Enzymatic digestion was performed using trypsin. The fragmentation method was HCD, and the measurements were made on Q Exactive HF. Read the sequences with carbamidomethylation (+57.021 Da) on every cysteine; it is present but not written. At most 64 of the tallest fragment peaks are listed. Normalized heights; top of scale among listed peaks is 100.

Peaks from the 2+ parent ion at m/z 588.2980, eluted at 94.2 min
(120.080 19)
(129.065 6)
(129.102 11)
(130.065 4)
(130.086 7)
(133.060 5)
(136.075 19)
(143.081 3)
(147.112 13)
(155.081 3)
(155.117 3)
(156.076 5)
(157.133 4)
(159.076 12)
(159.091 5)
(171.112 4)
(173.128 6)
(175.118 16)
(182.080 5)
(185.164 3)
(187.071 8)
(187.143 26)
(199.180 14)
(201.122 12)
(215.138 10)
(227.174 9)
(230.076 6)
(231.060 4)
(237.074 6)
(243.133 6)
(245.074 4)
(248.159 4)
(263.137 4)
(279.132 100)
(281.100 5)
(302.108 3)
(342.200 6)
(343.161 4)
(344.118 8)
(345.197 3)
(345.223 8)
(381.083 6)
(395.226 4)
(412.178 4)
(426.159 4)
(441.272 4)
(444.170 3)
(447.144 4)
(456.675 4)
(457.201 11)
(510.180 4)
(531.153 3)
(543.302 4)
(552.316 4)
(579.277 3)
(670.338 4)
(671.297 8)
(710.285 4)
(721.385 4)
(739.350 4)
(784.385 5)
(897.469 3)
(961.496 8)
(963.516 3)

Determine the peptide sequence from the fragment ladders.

The precursor ion at m/z 588.2980 carries charge 2+, so its neutral mass is 1174.581 Da.

b series, read from the N-terminus, beginning at a proton (1.007):
b2 227.174: +226.167 = perhaps L/I + L/I
b3 342.200: +115.026 = D
b4 441.272: +99.072 = V
b6 670.338: +229.066 = possibly D + N (order not shown)
b7 784.385: +114.047 = N
b8 897.469: +113.084 = L/I
(MH+ - H2O) less the final b ion: 260.11 = possibly L/I + M(+15.99), or P + Y (order not shown)

Reading, N- to C-terminus: [226.167]DV[229.066]NL[260.11] (unresolved stretches are given as masses). Read L as L or I.

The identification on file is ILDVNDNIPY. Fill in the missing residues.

IL weighs 226.168, for the gap of 226.167.
ND weighs 229.070, for the gap of 229.066.
PY weighs 260.116, for the gap of 260.11.
Calculated mass 1174.587 Da; observed 1174.581 Da.

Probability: 99%
Annotated peaks:
136.075	immonium Y
182.080	y1+
199.180	a2+
227.174	b2+
279.132	y2+
342.200	b3+
343.161	internal DNI
344.118	internal NDN
441.272	b4+
444.170	internal DVND
457.201	internal NDNI
670.338	b6+
784.385	b7+
897.469	b8+